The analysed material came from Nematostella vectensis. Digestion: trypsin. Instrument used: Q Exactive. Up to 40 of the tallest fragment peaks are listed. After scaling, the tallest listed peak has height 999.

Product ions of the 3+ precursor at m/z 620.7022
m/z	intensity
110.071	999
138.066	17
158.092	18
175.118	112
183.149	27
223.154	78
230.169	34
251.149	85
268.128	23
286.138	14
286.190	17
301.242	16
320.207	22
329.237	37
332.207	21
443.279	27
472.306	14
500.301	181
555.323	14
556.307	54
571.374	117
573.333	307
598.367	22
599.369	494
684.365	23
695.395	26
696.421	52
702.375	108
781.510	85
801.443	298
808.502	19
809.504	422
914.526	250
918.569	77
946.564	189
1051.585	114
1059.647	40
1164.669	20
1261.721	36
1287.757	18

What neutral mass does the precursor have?
1859.085 Da; that is (m/z − 1.00728) times 3.

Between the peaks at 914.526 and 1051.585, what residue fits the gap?
Subtraction gives 137.059, which matches the residue mass of histidine (H) (137.059).

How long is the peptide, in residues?
It has 15 residues.

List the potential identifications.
{"(+229.16)-VNGVPLHLVEPSTLR": "99%"}

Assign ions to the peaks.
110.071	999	imm H
138.066	17	n/a
158.092	18	y1-NH3
175.118	112	y1
183.149	27	n/a
223.154	78	internal-LH-CO
230.169	34	whole tag
251.149	85	internal-LH
268.128	23	internal-PST-H2O
286.138	14	internal-PST
286.190	17	n/a
301.242	16	a1
320.207	22	n/a
329.237	37	b1
332.207	21	n/a
443.279	27	b2
472.306	14	a3
500.301	181	b3
555.323	14	y5-H2O
556.307	54	y5-NH3
571.374	117	a4
573.333	307	y5
598.367	22	n/a
599.369	494	b4
684.365	23	y6-H2O
695.395	26	n/a
696.421	52	b5
702.375	108	y6
781.510	85	a6
801.443	298	y7
808.502	19	n/a
809.504	422	b6
914.526	250	y8
918.569	77	a7
946.564	189	b7
1051.585	114	y9
1059.647	40	b8
1164.669	20	y10
1261.721	36	y11
1287.757	18	b10

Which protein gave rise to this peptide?
Small ribosomal subunit protein uS9 (NEMVEDRAFT_v1g245162, A7SGN4), residues 29 to 43.

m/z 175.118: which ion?
Ion: y1. m/z: 175.118. Corresponds to the last residue (R), charge 1+.